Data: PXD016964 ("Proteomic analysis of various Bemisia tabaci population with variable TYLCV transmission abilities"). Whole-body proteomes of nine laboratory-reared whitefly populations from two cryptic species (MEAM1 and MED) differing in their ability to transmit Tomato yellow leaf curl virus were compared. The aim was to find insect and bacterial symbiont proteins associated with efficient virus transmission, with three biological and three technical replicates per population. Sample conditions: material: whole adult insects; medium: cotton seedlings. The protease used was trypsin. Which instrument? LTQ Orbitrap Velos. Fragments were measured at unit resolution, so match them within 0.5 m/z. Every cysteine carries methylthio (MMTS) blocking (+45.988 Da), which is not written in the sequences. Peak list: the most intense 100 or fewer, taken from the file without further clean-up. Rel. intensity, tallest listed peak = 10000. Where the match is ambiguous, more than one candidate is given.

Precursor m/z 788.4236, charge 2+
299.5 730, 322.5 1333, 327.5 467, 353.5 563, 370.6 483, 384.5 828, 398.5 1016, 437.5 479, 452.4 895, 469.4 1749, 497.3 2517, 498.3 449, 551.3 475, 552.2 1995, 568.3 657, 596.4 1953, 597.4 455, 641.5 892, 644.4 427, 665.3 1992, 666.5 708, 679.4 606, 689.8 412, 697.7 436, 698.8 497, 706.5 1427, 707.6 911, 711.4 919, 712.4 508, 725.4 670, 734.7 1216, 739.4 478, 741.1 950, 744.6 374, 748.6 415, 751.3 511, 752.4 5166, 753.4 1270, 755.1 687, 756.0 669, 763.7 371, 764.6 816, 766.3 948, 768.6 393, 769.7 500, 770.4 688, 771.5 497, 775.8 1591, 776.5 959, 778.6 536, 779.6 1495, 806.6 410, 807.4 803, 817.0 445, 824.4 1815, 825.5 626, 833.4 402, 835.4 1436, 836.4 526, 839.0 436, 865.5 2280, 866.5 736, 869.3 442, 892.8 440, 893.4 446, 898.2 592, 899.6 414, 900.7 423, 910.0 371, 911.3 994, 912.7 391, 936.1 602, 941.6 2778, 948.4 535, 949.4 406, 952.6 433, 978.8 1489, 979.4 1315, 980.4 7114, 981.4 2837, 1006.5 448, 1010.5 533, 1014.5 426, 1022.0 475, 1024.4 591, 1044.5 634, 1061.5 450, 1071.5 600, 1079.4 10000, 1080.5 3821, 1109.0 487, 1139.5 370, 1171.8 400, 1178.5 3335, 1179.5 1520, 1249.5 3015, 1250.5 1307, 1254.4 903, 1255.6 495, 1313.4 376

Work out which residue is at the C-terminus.
Arginine (R)

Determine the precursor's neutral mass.
It comes to 1574.833 Da, via (m/z − 1.00728) × 2.

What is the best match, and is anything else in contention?
LGGVAVVDLSLDDFR
Match probability: 99%

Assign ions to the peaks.
a_6: 469.4
b_6: 497.3
b_6 M+1: 498.3
y_4: 552.2
b_7: 596.4
b_7 M+1: 597.4
y_5: 665.3
y_5 M+1: 666.5
b_8: 711.4
b_8 M+1: 712.4
y_6: 752.4
y_6 M+1: 753.4
prec-H2O^2: 779.6
b_9-H2O: 806.6
b_9: 824.4
b_9 M+1: 825.5
y_7: 865.5
y_7 M+1: 866.5
b_10-H2O: 893.4
b_10: 911.3
y_8: 980.4
y_8 M+1: 981.4
b_11-H2O: 1006.5
y_9-H2O: 1061.5
y_9: 1079.4
y_9 M+1: 1080.5
b_12: 1139.5
y_10: 1178.5
y_10 M+1: 1179.5
y_11: 1249.5
y_11 M+1: 1250.5
b_13: 1254.4
b_13 M+1: 1255.6